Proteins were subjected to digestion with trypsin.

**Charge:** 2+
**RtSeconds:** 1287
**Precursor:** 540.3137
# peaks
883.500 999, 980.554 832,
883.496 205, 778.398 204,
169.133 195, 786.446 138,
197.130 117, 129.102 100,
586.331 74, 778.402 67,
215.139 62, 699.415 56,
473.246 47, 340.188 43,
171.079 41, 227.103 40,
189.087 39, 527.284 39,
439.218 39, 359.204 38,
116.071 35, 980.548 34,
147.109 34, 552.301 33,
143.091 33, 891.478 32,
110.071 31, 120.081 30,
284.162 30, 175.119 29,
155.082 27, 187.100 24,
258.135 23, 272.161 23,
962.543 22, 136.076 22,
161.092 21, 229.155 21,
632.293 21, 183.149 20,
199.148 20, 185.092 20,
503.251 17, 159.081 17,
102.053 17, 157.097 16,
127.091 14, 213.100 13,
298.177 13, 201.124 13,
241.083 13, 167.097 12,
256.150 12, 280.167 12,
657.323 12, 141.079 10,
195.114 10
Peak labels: y1 +R (175.12), y3 +PS (359.20), y4 +N (473.25), y5 +L (586.33), y6 +L (699.42), y7 +S (786.45), y8 +P (883.50), y9 +P (980.55), b2 +VP (197.13), y9-H2O (962.54), a2 (169.13), internal PS-CO (157.10), internal PS (185.09), internal PP (195.11), internal SL (201.12), internal PSL-H2O (280.17), internal PSL (298.18)
Suggested sequence: VPPSLLNPSR [confident, 99%]
Monoisotopic mass: 1078.6135 Da
Bonds covered: 8 of 9
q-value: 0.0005
Precursor neutral mass: 1078.613 Da